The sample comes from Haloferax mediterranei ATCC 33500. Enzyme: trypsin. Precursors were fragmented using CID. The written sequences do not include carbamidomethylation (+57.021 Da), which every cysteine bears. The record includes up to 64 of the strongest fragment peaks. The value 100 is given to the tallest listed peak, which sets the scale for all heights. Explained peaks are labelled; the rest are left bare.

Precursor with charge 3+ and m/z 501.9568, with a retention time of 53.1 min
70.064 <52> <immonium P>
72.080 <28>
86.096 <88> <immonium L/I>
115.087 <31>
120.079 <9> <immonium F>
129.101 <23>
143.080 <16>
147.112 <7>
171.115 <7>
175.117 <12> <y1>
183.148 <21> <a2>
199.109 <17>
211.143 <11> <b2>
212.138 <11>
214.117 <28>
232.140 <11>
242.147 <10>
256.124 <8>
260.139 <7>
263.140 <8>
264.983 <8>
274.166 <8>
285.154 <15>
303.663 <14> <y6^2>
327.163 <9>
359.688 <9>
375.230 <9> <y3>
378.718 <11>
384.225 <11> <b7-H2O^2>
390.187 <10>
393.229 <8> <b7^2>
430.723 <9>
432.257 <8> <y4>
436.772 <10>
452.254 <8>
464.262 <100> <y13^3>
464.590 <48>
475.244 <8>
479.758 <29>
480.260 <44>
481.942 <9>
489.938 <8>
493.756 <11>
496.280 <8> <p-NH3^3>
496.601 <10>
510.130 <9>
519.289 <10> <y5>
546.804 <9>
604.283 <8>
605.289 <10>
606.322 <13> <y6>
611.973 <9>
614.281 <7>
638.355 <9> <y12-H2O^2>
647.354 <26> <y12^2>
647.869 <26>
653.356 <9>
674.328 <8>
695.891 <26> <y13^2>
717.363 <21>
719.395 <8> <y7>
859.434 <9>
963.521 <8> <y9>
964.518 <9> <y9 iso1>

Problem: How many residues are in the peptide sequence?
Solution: It has 14 residues.

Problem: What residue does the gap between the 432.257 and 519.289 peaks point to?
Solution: The step is 87.032; serine (S) has residue mass 87.032 and matches it.

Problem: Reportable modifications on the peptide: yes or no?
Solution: No modifications to list.

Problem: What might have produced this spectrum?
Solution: LPTTKPFISSGISR
ID confidence: 99%